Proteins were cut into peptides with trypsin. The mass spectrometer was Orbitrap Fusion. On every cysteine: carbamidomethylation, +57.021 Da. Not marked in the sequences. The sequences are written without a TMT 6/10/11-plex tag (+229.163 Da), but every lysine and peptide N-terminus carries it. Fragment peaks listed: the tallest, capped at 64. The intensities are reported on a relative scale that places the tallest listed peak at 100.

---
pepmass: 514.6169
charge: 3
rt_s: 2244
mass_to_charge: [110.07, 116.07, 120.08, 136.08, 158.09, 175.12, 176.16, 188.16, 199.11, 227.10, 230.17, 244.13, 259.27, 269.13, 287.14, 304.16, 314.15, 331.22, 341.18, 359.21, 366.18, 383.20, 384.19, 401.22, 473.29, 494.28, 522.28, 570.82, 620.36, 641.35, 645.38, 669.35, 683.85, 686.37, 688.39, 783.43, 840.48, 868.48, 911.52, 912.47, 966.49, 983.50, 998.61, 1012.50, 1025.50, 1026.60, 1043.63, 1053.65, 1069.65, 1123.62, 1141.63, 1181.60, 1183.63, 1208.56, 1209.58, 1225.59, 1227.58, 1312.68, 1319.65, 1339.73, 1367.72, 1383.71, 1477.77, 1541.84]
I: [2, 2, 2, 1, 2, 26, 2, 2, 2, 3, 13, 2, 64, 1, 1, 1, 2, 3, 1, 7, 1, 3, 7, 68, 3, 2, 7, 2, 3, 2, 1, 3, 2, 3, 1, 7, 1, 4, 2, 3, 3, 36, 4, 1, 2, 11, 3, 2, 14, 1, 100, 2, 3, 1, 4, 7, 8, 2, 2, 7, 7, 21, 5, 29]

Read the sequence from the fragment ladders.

Given a precursor m/z of 514.6169 and a charge of 3+, the neutral mass equals 1540.829 Da.

Series: y; read from: C-terminus; start: water plus a proton (19.018):
y1 175.12: +156.10 = R
y2 304.16: +129.04 = E
y3 401.22: +97.06 = P
y(n) 1183.63: +782.41 = a gap that this step does not resolve
From the end of the y ladder to the whole peptide (MH+): 358.21 = E with the terminal +229.16

b-ion ladder, read starting at the N-terminus, from a single proton (1.007):
b1 359.21: +358.20 = E with the terminal +229.16
b2 522.28: +163.07 = Y
b3 669.35: +147.07 = F
b4 1026.60: +357.25 = K(+229.16)
b5 1141.63: +115.03 = D
b7 1367.72: +226.09 = a gap consistent with E + P
Final b -> MH+ less water: 156.11 = R

Peptide match EYFKDPER; calc. mass 1540.829 Da.

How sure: 99%
Ions assigned:
ion	m/z
y1	175.12
y2	304.16
y3	401.22
y7	1183.63
b1	359.21
b2	522.28
b3	669.35
b4	1026.60
b5	1141.63
b7	1367.72
y1-NH3	158.09
y2-NH3	287.14
y3-H2O	383.20
y3-NH3	384.19
b5-H2O	1123.62
a1	331.22
a2	494.28
a3	641.35
a4	998.61
a7	1339.73
parent	1541.84
internal-PE-CO	199.11
internal-PE	227.10
internal-KD	473.29
internal-FKD	620.36
internal-YFKD	783.43
immonium F	120.08
immonium Y	136.08
intact tag	230.17